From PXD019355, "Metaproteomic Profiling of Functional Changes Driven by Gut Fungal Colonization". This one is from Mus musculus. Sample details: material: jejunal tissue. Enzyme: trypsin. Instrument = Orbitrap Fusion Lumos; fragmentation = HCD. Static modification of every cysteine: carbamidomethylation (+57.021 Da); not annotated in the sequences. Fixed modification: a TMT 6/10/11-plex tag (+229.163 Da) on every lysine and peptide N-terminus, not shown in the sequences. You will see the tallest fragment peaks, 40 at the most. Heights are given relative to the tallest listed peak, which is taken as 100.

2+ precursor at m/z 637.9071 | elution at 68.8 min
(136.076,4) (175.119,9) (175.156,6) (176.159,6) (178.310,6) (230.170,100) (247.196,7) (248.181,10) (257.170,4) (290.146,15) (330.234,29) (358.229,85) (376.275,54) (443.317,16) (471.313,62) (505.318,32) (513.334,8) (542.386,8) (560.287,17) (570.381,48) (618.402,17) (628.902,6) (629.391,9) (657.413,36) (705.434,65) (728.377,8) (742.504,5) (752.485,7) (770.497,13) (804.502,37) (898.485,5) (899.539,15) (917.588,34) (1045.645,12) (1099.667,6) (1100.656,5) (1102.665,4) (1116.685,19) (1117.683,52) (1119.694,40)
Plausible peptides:
  QLVSIEK, firm
Modified residues: only the fixed ones; Formula: C52[13C]8H105N11[15N]2O16; Precursor mass error: -1.2 ppm; Explained intensity: 74%; Protein's organism: Mus musculus; Neutral mass: 1273.800 Da; Specificity: one end was not made by the enzyme
Fragment matches: 230.170 -> intact tag; 330.234 -> a1; 358.229 -> b1; 376.275 -> y1; 443.317 -> a2; 471.313 -> b2; 505.318 -> y2; 542.386 -> a3; 570.381 -> b3; 618.402 -> y3; 628.902 -> p-H2O(2+); 629.391 -> p-NH3(2+); 657.413 -> b4; 705.434 -> y4; 742.504 -> a5; 752.485 -> b5-H2O; 770.497 -> b5; 804.502 -> y5; 899.539 -> b6; 917.588 -> y6